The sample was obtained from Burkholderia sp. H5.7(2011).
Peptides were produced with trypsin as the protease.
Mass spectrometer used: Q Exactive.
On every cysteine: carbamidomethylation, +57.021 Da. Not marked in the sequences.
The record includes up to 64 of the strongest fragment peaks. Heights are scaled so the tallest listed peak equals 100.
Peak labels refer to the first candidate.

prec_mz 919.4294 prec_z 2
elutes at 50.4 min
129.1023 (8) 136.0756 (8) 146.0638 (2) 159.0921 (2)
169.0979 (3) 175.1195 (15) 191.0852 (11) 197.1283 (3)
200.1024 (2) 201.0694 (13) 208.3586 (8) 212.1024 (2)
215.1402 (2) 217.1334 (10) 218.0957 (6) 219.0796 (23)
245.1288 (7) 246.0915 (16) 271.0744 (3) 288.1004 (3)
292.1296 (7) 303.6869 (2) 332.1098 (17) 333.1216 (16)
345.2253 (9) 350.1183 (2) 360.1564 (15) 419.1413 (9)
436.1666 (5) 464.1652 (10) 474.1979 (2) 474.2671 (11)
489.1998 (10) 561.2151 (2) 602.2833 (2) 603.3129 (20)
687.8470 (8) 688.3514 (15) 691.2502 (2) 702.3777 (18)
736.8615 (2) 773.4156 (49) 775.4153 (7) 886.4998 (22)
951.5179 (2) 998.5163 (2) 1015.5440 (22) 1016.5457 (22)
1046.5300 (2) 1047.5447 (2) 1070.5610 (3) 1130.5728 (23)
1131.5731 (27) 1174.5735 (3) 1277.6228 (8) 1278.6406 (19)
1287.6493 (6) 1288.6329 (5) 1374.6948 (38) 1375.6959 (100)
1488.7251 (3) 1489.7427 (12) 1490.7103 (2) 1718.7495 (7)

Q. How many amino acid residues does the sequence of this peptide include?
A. Residues: 16.

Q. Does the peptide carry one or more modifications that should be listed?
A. No reportable modification.

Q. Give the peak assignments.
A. 175.1195 y1 | 191.0852 a2 | 201.0694 b2-H2O | 212.1024 internal-NP | 217.1334 internal-PF-CO | 218.0957 internal-MN-CO | 219.0796 b2 | 245.1288 internal-PF | 246.0915 internal-MN | 332.1098 b3-H2O | 333.1216 internal-SMN | 345.2253 y3 | 350.1183 b3 | 360.1564 internal-PFD | 436.1666 a4 | 464.1652 b4 | 474.1979 internal-NPFD | 474.2671 y4 | 489.1998 internal-PFDE | 561.2151 b5 | 602.2833 internal-PFDEI | 603.3129 y5 | 687.8470 y12^2 | 691.2502 b6-NH3 | 702.3777 y6 | 773.4156 y7 | 886.4998 y8 | 998.5163 y9-NH3 | 1015.5440 y9 | 1016.5457 y9 13C | 1130.5728 y10 | 1131.5731 y10 13C | 1277.6228 y11 | 1374.6948 y12 | 1488.7251 y13

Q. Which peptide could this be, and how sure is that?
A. MSMNPFDEIAVEEAVR
Match probability: 0.99

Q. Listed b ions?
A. b2, b3, b4 and b5.

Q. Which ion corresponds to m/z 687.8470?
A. m/z 687.8470 is identified as y12^2, representing the last 12 residues (PFDEIAVEEAVR), charge 2+.